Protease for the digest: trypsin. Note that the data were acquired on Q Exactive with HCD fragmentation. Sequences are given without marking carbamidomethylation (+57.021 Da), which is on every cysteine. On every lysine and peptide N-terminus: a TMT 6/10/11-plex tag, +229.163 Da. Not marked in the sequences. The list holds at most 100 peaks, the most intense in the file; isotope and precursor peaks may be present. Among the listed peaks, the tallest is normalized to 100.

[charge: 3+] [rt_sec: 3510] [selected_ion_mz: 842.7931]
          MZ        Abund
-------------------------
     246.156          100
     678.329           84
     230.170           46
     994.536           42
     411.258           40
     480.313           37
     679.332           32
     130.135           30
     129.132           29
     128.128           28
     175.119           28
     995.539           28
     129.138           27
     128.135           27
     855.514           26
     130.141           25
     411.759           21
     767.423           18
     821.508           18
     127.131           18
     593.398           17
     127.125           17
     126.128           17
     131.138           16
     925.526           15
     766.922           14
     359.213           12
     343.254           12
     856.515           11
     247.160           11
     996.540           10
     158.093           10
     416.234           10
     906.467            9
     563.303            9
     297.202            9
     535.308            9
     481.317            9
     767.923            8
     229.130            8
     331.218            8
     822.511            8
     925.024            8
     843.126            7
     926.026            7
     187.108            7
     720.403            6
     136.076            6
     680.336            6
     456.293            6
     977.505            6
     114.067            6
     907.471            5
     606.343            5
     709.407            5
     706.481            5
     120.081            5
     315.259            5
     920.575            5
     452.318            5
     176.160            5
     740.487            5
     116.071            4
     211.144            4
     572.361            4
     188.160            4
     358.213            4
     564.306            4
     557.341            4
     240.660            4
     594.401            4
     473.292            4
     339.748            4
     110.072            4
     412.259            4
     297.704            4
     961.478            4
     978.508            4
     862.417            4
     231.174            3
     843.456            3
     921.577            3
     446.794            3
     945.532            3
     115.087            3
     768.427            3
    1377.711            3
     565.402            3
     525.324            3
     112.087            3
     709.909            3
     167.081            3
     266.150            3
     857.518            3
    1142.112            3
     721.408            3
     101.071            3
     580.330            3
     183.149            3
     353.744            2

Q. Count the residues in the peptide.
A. Its length is 18 residues.

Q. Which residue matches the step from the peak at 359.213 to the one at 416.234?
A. Observed 57.021, residue mass 57.021, matched to glycine (G).

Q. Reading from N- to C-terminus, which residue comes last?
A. R (arginine).

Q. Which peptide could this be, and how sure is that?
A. EGFDPSVVKDPLFYLDAR (99%)

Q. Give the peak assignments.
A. 175.12 -> y1, 246.16 -> y2, 994.54 -> y8, 925.02 -> y14++, 359.21 -> b1, 416.23 -> b2, 563.30 -> b3, 678.33 -> b4, 862.42 -> b6, 961.48 -> b7, 709.41 -> b9++, 766.92 -> b10++, 945.53 -> b13++, 158.09 -> y1-NH3, 229.13 -> y2-NH3, 977.51 -> y8-NH3, 331.22 -> a1, 535.31 -> a3, 183.15 -> internal-PL-CO, 187.11 -> internal-SV, 211.14 -> internal-PL, 358.21 -> internal-PLF, 473.29 -> internal-KD, 572.36 -> internal-VKD, 740.49 -> internal-PSVVK, 855.51 -> internal-PSVVKD, 112.09 -> immonium R-NH3, 120.08 -> immonium F, 136.08 -> immonium Y, 230.17 -> tag ion, 126.13 -> tag reporter, 127.13 -> tag reporter, 127.13 -> tag reporter, 128.13 -> tag reporter, 128.14 -> tag reporter, 129.13 -> tag reporter, 129.14 -> tag reporter, 130.14 -> tag reporter, 130.14 -> tag reporter, 131.14 -> tag reporter, 231.17 -> tag ion isotope, 247.16 -> y2 isotope, 564.31 -> b3 isotope, 679.33 -> b4 isotope, 680.34 -> b4 2nd isotope, 709.91 -> b9++ isotope, 767.42 -> b10++ isotope, 767.92 -> b10++ 2nd isotope, 768.43 -> b10++ 3rd isotope, 856.52 -> internal-PSVVKD isotope, 857.52 -> internal-PSVVKD 2nd isotope, 925.53 -> y14++ isotope, 926.03 -> y14++ 2nd isotope, 978.51 -> y8-NH3 isotope, 995.54 -> y8 isotope, 996.54 -> y8 2nd isotope

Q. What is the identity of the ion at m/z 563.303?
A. m/z 563.303: b3, the first 3 residues (EGF), charge 1+.

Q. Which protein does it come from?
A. Long-chain fatty acid transport protein 4 (Slc27a4, Q91VE0), residues 604 to 621.